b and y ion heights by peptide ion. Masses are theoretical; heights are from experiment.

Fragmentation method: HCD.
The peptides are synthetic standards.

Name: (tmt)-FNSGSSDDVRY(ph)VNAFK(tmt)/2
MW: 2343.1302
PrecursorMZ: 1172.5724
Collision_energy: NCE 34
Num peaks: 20
376.276 58 y_1
377.239 22 b_1
491.282 17 b_2
523.344 28 y_2
578.314 12 b_3
594.381 24 y_3
653.350 31 y_8 2+
708.424 21 y_4
710.863 15 y_9 2+
722.367 10 b_5
807.493 7 y_5
809.399 8 b_6
883.919 8 y_13 2+
911.404 9 b_14 2+
924.426 68 b_7
927.435 9 y_14 2+
984.457 25 y_15 2+
1039.453 100 b_8
1305.692 41 y_8
1420.719 17 y_9

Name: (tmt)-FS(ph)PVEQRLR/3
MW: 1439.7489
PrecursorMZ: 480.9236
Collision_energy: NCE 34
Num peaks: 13
175.119 20 y_1
222.656 1 y_3 2+
286.685 66 y_4 2+
288.203 6 y_2
351.206 14 y_5 2+
377.239 7 b_1
400.741 2 y_6 2+
449.267 100 y_7 2+
544.237 5 b_2
572.363 2 y_4
577.284 3 b_7 2+
701.405 2 y_5
740.358 1 b_4

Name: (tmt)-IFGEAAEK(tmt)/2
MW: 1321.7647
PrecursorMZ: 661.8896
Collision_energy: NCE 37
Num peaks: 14
343.254 100 b_1
376.276 68 y_1
490.323 32 b_2
505.318 30 y_2
547.344 15 b_3
576.355 29 y_3
647.393 39 y_4
676.387 36 b_4
747.424 24 b_5
776.435 9 y_5
818.461 18 b_6
833.457 38 y_6
947.504 19 b_7
980.525 62 y_7

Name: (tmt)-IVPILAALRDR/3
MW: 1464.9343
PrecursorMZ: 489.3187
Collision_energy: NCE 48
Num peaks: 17
175.119 27 y_1
290.146 6 y_2
315.688 2 y_5 2+
343.254 49 b_1
351.206 2 y_6 2+
407.748 2 y_7 2+
442.323 100 b_2
464.290 2 y_8 2+
512.817 9 y_9 2+
539.375 5 b_3
562.351 1 y_10 2+
630.368 1 y_5
652.460 11 b_4
701.405 2 y_6
765.544 1 b_5
814.489 1 y_7
1024.626 1 y_9

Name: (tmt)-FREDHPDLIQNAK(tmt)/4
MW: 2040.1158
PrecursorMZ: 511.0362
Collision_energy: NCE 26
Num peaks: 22
224.160 1 y_2 2+
281.182 2 y_3 2+
345.211 5 y_4 2+
376.187 18 b_7 3+
376.276 35 y_1
389.208 4 b_4 2+
413.882 22 b_8 3+
447.313 22 y_2
451.577 7 b_9 3+
457.738 8 b_5 2+
494.263 15 b_10 3+
532.277 10 b_11 3+
555.956 6 b_12 3+
561.356 45 y_3
563.778 36 b_7 2+
620.320 100 b_8 2+
676.862 72 b_9 2+
689.414 12 y_4
740.891 20 b_10 2+
777.409 5 b_4
797.912 6 b_11 2+
914.468 1 b_5

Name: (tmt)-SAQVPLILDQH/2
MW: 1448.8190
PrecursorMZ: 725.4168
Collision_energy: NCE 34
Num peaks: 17
156.077 77 y_1
284.135 13 y_2
317.202 5 b_1
388.239 7 b_2
399.162 20 y_3
512.246 15 y_4
516.298 48 b_3
615.366 100 b_4
625.330 4 y_5
712.419 4 b_5
825.503 46 b_6
835.467 7 y_7
934.536 1 y_8
938.587 27 b_7
1051.671 9 b_8
1166.698 22 b_9
1294.757 10 b_10

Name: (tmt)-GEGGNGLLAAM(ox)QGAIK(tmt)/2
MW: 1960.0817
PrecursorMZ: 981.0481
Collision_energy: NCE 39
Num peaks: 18
287.192 11 b_1
376.276 100 y_1
416.234 30 b_2
473.256 9 b_3
489.360 35 y_2
530.277 11 b_4
560.397 15 y_3
617.418 31 y_4
644.320 22 b_5
701.342 35 b_6
745.477 15 y_5
814.426 59 b_7
892.512 3 y_6
927.510 47 b_8
963.549 4 y_7
998.547 45 b_9
1034.587 3 y_8
1069.584 27 b_10

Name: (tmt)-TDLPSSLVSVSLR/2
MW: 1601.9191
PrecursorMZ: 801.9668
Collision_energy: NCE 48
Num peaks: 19
175.119 37 y_1
288.203 6 y_2
331.218 14 b_1
375.235 5 y_3
446.245 100 b_2
474.303 3 y_4
559.329 27 b_3
561.336 4 y_5
656.382 2 b_4
660.404 2 y_6
743.414 5 b_5
773.488 1 y_7
830.446 11 b_6
860.520 1 y_8
943.530 4 b_7
947.552 1 y_9
1042.598 1 b_8
1044.605 5 y_10
1157.689 5 y_11

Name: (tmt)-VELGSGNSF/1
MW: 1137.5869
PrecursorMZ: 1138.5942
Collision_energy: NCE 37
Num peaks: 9
253.118 2 y_2
329.239 40 b_1
458.281 100 b_2
571.365 26 b_3
628.387 25 b_4
715.419 12 b_5
772.440 9 b_6
886.483 12 b_7
973.515 4 b_8

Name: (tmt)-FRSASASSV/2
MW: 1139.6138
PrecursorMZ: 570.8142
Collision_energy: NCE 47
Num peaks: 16
118.086 71 y_1
205.118 100 y_2
292.150 8 y_3
346.208 11 b_4 2+
377.239 38 b_1
389.724 49 b_5 2+
425.243 22 b_6 2+
468.759 25 b_7 2+
512.275 16 b_8 2+
533.340 13 b_2
620.372 3 b_3
691.409 7 b_4
764.390 5 y_8
778.441 27 b_5
849.478 10 b_6
936.510 6 b_7

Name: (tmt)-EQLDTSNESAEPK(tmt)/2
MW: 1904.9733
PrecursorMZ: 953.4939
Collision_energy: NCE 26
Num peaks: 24
359.213 11 b_1
376.276 3 y_1
473.328 100 y_2
487.271 10 b_2
600.355 12 b_3
602.371 11 y_3
673.408 5 y_4
715.382 39 b_4
760.440 12 y_5
816.430 7 b_5
889.483 5 y_6
903.462 5 b_6
1003.526 4 y_7
1017.505 5 b_7
1090.558 7 y_8
1146.548 13 b_8
1191.605 28 y_9
1233.580 5 b_9
1304.617 10 b_10
1306.632 11 y_10
1419.716 5 y_11
1433.659 64 b_11
1530.712 3 b_12
1547.775 5 y_12

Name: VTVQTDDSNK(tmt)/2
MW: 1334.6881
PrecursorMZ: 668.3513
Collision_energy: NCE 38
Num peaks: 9
201.123 58 b_2
376.276 42 y_1
490.319 40 y_2
577.351 76 y_3
692.378 44 y_4
807.405 58 y_5
908.452 100 y_6
1036.511 22 y_7
1135.579 6 y_8

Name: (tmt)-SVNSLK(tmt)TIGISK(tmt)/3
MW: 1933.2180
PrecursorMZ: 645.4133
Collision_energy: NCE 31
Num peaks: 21
317.202 19 b_1
376.276 19 y_1
416.271 15 b_2
463.308 43 y_2
544.347 66 b_6 2+
576.392 10 y_3
594.871 73 b_7 2+
602.905 25 y_7 2+
617.346 12 b_4
633.413 97 y_4
651.413 100 b_8 2+
659.447 9 y_8 2+
679.924 40 b_9 2+
702.963 20 y_9 2+
730.430 13 b_5
736.466 41 b_10 2+
746.497 23 y_5
759.985 34 y_10 2+
779.982 14 b_11 2+
809.519 24 y_11 2+
847.545 35 y_6